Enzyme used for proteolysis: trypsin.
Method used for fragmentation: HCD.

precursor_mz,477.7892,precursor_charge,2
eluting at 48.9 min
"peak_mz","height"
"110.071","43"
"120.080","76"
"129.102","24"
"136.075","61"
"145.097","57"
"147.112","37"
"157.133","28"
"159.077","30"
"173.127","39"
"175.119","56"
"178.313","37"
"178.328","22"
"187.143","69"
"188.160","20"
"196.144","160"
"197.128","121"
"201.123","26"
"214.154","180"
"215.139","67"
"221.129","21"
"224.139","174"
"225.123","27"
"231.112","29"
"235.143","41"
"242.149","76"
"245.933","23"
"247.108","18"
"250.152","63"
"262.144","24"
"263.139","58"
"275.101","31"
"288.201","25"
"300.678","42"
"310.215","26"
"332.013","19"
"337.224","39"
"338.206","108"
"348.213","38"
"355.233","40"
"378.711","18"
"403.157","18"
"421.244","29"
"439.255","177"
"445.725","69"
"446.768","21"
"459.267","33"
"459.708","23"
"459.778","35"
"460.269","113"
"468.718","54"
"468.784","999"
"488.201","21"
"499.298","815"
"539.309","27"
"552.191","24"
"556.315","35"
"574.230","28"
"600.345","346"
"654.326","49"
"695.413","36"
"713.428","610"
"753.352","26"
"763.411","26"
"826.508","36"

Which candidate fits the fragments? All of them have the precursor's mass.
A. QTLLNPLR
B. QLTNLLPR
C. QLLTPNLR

Answer C: QLLTPNLR. Matches (b and y ions) = 5 for A, 4 for B and 10 for C.

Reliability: 0.99
Identified fragments: 468.784 -> precursor-H2O++, 499.298 -> y4+, 713.428 -> y6+, 600.345 -> y5+, 214.154 -> a2+, 439.255 -> b4-NH3+, 224.139 -> b2-H2O+, 197.128 -> internal LT-H2O, 338.206 -> b3-NH3+, 242.149 -> b2+, 187.143 -> internal LT-CO, 215.139 -> internal LT, 250.152 -> y4++, 175.119 -> y1+, 300.678 -> y5++, 355.233 -> b3+, 337.224 -> b3-H2O+, 348.213 -> y6-H2O++, 826.508 -> y7+, 695.413 -> y6-H2O+, 225.123 -> b2-NH3+, 288.201 -> y2+